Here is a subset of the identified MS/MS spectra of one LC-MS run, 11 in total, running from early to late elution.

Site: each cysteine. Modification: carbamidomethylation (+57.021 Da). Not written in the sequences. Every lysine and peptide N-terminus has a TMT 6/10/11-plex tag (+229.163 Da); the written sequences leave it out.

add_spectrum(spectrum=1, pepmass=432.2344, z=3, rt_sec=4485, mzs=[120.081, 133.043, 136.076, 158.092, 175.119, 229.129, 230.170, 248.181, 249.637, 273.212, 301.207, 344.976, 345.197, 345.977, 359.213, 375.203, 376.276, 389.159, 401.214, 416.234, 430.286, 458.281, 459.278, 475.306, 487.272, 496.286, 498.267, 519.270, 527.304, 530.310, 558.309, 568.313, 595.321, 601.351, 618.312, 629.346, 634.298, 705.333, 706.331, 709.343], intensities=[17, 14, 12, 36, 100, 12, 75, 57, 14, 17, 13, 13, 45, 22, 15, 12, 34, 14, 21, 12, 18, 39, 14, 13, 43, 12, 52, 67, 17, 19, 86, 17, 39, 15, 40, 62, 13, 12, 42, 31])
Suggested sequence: EGAAAAPPPER - 90%
PTMs: only the fixed ones; Share of listed intensity explained: 50%
Assignments:
* 158.09 = y(1)-NH3
* 175.12 = y(1)
* 230.17 = tag ion
* 249.64 = y(4)++
* 359.21 = b(1)
* 401.21 = y(3)
* 416.23 = b(2)
* 459.28 = a(3)
* 487.27 = b(3)
* 498.27 = y(4)
* 530.31 = a(4)
* 558.31 = b(4)
* 595.32 = y(5)
* 601.35 = a(5)
* 629.35 = b(5)

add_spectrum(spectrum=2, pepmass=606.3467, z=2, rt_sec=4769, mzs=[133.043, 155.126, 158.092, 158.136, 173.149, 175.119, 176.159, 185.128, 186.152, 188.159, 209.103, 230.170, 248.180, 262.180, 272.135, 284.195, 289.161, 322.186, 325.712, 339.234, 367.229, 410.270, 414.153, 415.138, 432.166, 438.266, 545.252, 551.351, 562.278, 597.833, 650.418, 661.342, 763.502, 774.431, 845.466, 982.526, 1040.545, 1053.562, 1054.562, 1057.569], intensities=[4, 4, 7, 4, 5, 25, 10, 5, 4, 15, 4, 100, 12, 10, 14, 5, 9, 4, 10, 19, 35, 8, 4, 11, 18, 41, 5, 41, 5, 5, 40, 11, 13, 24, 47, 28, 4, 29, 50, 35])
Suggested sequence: HAIVICNR - 99%
PTMs: only the fixed ones; Share of listed intensity explained: 68%
Assignments:
* 133.04 = imm. C(cam)
* 158.09 = y(1)-NH3
* 175.12 = y(1)
* 185.13 = AI internal
* 230.17 = tag ion
* 272.14 = y(2)-NH3
* 284.20 = AIV internal
* 289.16 = y(2)
* 325.71 = b(4)++
* 339.23 = a(1)
* 367.23 = b(1)
* 410.27 = a(2)
* 432.17 = y(3)-NH3
* 438.27 = b(2)
* 545.25 = y(4)-NH3
* 551.35 = b(3)
* 562.28 = y(4)
* 597.83 = precursor-NH3++
* 650.42 = b(4)
* 661.34 = y(5)
* 763.50 = b(5)
* 774.43 = y(6)
* 845.47 = y(7)

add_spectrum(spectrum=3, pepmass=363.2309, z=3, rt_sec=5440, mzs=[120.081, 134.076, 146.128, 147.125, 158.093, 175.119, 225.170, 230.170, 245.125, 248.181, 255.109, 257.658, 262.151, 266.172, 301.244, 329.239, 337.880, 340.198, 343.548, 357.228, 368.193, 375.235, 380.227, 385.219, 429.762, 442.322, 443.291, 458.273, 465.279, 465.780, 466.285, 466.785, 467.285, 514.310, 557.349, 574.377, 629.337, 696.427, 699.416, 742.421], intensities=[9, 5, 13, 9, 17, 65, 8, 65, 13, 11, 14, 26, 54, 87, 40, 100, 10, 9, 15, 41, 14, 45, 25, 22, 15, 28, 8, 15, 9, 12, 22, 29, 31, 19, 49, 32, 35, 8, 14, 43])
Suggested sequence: VIDRLSR - 99%
PTMs: only the fixed ones; Share of listed intensity explained: 72%
Assignments:
* 158.09 = y(1)-NH3
* 175.12 = y(1)
* 230.17 = tag ion
* 245.13 = y(2)-NH3
* 257.66 = y(4)-NH3++
* 262.15 = y(2)
* 266.17 = y(4)++
* 301.24 = a(1)
* 329.24 = b(1)
* 357.23 = b(4)++
* 375.24 = y(3)
* 380.23 = y(6)++
* 385.22 = IDR internal
* 442.32 = b(2)
* 514.31 = y(4)-NH3
* 557.35 = b(3)
* 629.34 = y(5)-NH3
* 696.43 = b(4)-NH3
* 742.42 = y(6)-NH3

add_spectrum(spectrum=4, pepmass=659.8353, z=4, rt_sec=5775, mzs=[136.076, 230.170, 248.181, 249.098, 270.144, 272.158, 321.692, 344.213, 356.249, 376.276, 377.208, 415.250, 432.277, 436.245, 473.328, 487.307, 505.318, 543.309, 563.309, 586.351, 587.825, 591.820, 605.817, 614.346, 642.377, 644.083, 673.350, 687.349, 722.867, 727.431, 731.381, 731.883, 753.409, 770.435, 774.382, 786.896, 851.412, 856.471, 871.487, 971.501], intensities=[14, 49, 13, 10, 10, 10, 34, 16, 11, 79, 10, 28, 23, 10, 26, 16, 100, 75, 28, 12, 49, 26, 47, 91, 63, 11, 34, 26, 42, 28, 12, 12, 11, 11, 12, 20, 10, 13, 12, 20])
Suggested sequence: NAQAIEDM[Oxidation]VGYAQETQHEK - 90%
PTMs: oxidation on M8; Share of listed intensity explained: 62%
Assignments:
* 136.08 = imm. Y
* 230.17 = tag ion
* 321.69 = y(3)++
* 344.21 = b(1)
* 376.28 = y(1)
* 377.21 = y(4)-NH3++
* 415.25 = b(2)
* 436.25 = y(5)++
* 487.31 = y(2)-H2O
* 505.32 = y(2)
* 543.31 = b(3)
* 586.35 = a(4)
* 614.35 = b(4)
* 642.38 = y(3)
* 727.43 = b(5)
* 753.41 = y(4)-NH3
* 770.44 = y(4)
* 856.47 = b(6)
* 871.49 = y(5)
* 971.50 = b(7)

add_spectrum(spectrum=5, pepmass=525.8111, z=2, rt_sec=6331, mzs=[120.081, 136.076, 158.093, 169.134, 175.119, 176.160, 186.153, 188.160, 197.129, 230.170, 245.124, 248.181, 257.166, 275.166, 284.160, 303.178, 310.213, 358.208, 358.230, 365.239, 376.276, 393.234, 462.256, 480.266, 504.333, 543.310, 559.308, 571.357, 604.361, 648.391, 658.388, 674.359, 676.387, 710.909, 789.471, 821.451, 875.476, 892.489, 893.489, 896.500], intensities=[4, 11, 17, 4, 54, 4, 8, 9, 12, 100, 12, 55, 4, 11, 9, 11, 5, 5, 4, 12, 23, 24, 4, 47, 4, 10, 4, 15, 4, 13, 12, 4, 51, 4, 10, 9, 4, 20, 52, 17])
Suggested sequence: YSPVLSR - 99%
PTMs: only the fixed ones; Share of listed intensity explained: 62%
Assignments:
* 136.08 = imm. Y
* 158.09 = y(1)-NH3
* 169.13 = PV-CO internal
* 175.12 = y(1)
* 197.13 = PV internal
* 230.17 = tag ion
* 245.12 = y(2)-NH3
* 284.16 = SPV internal
* 310.21 = PVL internal
* 358.21 = y(3)-NH3
* 365.24 = a(1)
* 393.23 = b(1)
* 462.26 = b(2)-H2O
* 480.27 = b(2)
* 559.31 = b(3)-H2O
* 571.36 = y(5)
* 648.39 = a(4)
* 658.39 = y(6)
* 676.39 = b(4)
* 789.47 = b(5)

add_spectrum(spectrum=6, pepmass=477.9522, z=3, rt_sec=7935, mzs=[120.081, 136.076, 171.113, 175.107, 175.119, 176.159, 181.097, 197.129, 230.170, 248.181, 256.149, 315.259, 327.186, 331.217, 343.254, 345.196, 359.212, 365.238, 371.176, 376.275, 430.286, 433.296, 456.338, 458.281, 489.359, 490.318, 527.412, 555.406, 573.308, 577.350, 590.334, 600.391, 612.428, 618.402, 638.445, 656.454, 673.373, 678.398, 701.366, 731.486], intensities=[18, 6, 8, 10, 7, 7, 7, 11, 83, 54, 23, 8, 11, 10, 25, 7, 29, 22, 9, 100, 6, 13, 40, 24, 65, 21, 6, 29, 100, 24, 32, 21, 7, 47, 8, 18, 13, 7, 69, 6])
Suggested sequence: EVDQIELK - 99%
PTMs: only the fixed ones; Share of listed intensity explained: 57%
Assignments:
* 230.17 = tag ion
* 331.22 = a(1)
* 359.21 = b(1)
* 376.28 = y(1)
* 430.29 = a(2)
* 458.28 = b(2)
* 489.36 = y(2)
* 573.31 = b(3)
* 600.39 = y(3)-H2O
* 618.40 = y(3)
* 673.37 = a(4)
* 701.37 = b(4)
* 731.49 = y(4)
Probable co-eluting peptide: LLVTPTSGGK, charge 3, m/z 477.64; its peaks: y(2) 433.30, b(2) 456.34, y(3) 490.32, b(3) 555.41, y(4) 577.35, b(4) 656.45, y(5) 678.40

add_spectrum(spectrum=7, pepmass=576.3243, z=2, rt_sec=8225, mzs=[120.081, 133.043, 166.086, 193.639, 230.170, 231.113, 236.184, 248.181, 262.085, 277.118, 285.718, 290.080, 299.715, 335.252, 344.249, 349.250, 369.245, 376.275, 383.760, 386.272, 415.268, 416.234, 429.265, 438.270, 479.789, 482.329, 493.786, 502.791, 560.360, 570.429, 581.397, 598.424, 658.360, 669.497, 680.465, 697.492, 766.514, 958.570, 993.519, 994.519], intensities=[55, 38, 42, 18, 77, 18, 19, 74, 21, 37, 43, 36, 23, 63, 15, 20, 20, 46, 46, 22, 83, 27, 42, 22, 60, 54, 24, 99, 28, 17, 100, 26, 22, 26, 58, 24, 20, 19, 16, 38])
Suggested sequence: RLVVCEF - 99%
PTMs: only the fixed ones; Share of listed intensity explained: 43%
Assignments:
* 120.08 = imm. F
* 133.04 = imm. C(cam)
* 166.09 = y(1)
* 230.17 = tag ion
* 277.12 = y(2)-H2O
* 349.25 = b(4)++
* 386.27 = b(1)
* 429.27 = b(5)++
* 482.33 = b(2)-NH3
* 493.79 = b(6)++
* 570.43 = a(3)
* 581.40 = b(3)-NH3
* 598.42 = b(3)
* 669.50 = a(4)
* 680.47 = b(4)-NH3
* 697.49 = b(4)

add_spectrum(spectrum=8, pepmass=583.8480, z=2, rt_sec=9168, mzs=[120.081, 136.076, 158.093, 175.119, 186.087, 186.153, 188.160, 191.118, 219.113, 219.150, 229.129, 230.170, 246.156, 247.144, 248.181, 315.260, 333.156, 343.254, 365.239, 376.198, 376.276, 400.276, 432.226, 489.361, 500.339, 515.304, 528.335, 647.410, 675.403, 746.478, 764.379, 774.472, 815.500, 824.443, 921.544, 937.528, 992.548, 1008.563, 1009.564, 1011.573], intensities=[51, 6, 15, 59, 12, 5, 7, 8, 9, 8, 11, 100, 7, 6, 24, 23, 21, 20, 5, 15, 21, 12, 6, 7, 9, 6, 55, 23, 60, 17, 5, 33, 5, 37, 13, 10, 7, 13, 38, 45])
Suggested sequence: IGQFVFAR - 99%
PTMs: only the fixed ones; Share of listed intensity explained: 75%
Assignments:
* 120.08 = imm. F
* 158.09 = y(1)-NH3
* 175.12 = y(1)
* 186.09 = GQ internal
* 191.12 = FA-CO internal
* 219.11 = FA internal
* 219.15 = FV-CO internal
* 229.13 = y(2)-NH3
* 230.17 = tag ion
* 246.16 = y(2)
* 247.14 = FV internal
* 315.26 = a(1)
* 333.16 = GQF internal
* 343.25 = b(1)
* 376.20 = y(3)-NH3
* 400.28 = b(2)
* 432.23 = GQFV internal
* 500.34 = a(3)
* 528.34 = b(3)
* 647.41 = a(4)
* 675.40 = b(4)
* 746.48 = a(5)
* 774.47 = b(5)
* 824.44 = y(7)
* 921.54 = b(6)

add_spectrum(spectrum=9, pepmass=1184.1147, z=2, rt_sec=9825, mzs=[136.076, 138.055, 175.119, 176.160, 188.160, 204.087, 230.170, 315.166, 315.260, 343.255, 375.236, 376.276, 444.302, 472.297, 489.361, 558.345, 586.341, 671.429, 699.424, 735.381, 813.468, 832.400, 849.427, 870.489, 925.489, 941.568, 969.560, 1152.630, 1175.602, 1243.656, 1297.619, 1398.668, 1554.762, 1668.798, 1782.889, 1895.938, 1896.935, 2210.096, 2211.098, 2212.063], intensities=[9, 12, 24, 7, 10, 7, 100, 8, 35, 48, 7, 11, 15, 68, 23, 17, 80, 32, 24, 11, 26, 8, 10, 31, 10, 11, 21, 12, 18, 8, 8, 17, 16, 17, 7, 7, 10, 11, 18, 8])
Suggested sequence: LENINGVTDGYLNSLCTVR - 99%
PTMs: only the fixed ones; Share of listed intensity explained: 83%
Assignments:
* 136.08 = imm. Y
* 175.12 = y(1)
* 230.17 = tag ion
* 315.17 = LNS internal
* 315.26 = a(1)
* 343.26 = b(1)
* 375.24 = y(3)
* 444.30 = a(2)
* 472.30 = b(2)
* 558.35 = a(3)
* 586.34 = b(3)
* 671.43 = a(4)
* 699.42 = b(4)
* 735.38 = y(6)
* 813.47 = b(5)
* 832.40 = y(7)-NH3
* 849.43 = y(7)
* 870.49 = b(6)
* 941.57 = a(7)
* 969.56 = b(7)
* 1175.60 = precursor-NH3++
* 1297.62 = y(11)
* 1398.67 = y(12)
* 1554.76 = y(14)
* 1668.80 = y(15)
* 1895.94 = y(17)
* 1896.94 = y(17) 13C

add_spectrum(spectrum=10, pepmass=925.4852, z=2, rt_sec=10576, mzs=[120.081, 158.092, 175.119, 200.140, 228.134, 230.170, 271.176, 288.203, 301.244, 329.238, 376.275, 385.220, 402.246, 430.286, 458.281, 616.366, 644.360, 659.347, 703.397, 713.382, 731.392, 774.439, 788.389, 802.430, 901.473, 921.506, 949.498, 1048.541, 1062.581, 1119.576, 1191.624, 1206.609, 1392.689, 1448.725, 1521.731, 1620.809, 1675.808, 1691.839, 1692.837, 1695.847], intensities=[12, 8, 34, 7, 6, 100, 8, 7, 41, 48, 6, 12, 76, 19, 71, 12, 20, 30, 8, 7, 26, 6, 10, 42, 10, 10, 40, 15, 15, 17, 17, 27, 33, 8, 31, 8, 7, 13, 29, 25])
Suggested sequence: VEWSAFLEAADNLR - 99%
PTMs: only the fixed ones; Share of listed intensity explained: 90%
Assignments:
* 120.08 = imm. F
* 158.09 = y(1)-NH3
* 175.12 = y(1)
* 200.14 = NL-CO internal
* 228.13 = NL internal
* 230.17 = tag ion
* 271.18 = y(2)-NH3
* 288.20 = y(2)
* 301.24 = a(1)
* 329.24 = b(1)
* 385.22 = y(3)-NH3
* 402.25 = y(3)
* 430.29 = a(2)
* 458.28 = b(2)
* 616.37 = a(3)
* 644.36 = b(3)
* 659.35 = y(6)
* 703.40 = a(4)
* 713.38 = b(4)-H2O
* 731.39 = b(4)
* 774.44 = a(5)
* 788.39 = y(7)
* 802.43 = b(5)
* 901.47 = y(8)
* 921.51 = a(6)
* 949.50 = b(6)
* 1048.54 = y(9)
* 1062.58 = b(7)
* 1119.58 = y(10)
* 1191.62 = b(8)
* 1206.61 = y(11)
* 1392.69 = y(12)
* 1448.73 = b(11)
* 1521.73 = y(13)

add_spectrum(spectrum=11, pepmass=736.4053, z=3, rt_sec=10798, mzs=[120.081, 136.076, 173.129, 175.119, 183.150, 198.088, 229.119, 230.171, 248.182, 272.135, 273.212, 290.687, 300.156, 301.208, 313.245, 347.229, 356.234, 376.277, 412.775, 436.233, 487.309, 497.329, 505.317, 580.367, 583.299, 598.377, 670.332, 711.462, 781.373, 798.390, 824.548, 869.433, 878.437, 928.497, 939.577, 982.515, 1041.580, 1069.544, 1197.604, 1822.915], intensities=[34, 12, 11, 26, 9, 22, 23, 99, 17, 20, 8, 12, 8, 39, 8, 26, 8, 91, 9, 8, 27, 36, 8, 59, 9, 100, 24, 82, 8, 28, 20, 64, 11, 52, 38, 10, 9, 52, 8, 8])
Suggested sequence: APVTLLDAQSLAQSFFNR - 99%
PTMs: only the fixed ones; Share of listed intensity explained: 70%
Assignments:
* 120.08 = imm. F
* 175.12 = y(1)
* 229.12 = LD internal
* 230.17 = tag ion
* 272.14 = y(2)-NH3
* 273.21 = a(1)
* 300.16 = LDA internal
* 301.21 = b(1)
* 436.23 = y(3)
* 497.33 = b(3)
* 580.37 = b(4)-H2O
* 583.30 = y(4)
* 598.38 = b(4)
* 670.33 = y(5)
* 711.46 = b(5)
* 798.39 = y(6)
* 824.55 = b(6)
* 869.43 = y(7)
* 939.58 = b(7)
* 982.52 = y(8)
* 1069.54 = y(9)
* 1197.60 = y(10)

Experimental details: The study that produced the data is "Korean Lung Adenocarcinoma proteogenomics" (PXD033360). The biological material was derived from Homo sapiens. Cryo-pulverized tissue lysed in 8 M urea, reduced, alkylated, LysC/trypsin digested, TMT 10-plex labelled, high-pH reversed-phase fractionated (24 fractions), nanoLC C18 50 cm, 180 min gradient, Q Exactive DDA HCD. Sample details: material: lung tissue; clinical group: never-smoker lung adenocarcinoma without EGFR or ALK alteration; extract: tryptic peptides, high-pH reversed-phase fraction, global proteome; fraction: 2. The peptides result from digestion with trypsin. Peptides were fragmented with HCD and the spectra were recorded on Q Exactive.